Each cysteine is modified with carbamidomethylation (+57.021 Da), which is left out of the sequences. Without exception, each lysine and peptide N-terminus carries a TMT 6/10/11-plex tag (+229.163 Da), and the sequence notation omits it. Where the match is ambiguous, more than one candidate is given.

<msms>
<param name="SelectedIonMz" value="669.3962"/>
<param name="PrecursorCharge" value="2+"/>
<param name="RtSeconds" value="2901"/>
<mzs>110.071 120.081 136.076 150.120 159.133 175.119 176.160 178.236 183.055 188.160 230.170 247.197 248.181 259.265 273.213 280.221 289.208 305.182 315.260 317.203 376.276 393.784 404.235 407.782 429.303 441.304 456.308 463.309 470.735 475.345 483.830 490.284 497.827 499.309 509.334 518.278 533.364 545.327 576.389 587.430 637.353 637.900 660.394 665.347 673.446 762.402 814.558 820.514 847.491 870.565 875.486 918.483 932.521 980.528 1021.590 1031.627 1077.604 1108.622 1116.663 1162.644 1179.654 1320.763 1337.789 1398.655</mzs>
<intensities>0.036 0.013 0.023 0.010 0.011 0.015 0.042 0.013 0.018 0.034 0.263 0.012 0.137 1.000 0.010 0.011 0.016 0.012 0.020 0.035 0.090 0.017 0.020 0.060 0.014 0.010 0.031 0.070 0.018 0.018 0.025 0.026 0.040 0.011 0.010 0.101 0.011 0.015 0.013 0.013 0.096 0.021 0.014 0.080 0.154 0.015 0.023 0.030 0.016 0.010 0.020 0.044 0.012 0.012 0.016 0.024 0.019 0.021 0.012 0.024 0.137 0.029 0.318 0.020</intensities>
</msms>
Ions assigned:
  376.276 y1 +K
  463.309 y2 +S
  576.389 y3 +I
  673.446 y4 +P
  820.514 y5 +F
  1021.590 y7 +SN
  317.203 b1 +S
  404.235 b2 +S
  518.278 b3 +N
  665.347 b4 +F
  762.402 b5 +P
  875.486 b6 +I
  289.208 a1
  490.284 a3
  637.353 a4
  847.491 a6
  660.394 precursor-18^2+
  1337.789 precursor
  120.081 immonium F
  230.170 whole tag
Call: SSNFPISK
P(correct): 99%
Modified residues: only the fixed ones
Explained intensity: 40%
Bond coverage: 7 of 7
Observed mass: 1336.778 Da
Specificity: one end was not made by the enzyme
Order not fixed by the main ion series: none

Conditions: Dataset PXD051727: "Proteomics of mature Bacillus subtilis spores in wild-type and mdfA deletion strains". Organism: Bacillus subtilis PY79. Sample details: strain: PY79; material: mature spores; extract: high pH reversed-phase peptide fraction; fraction: 6. The sample was digested using trypsin. Tandem mass spectra were obtained on Orbitrap Fusion.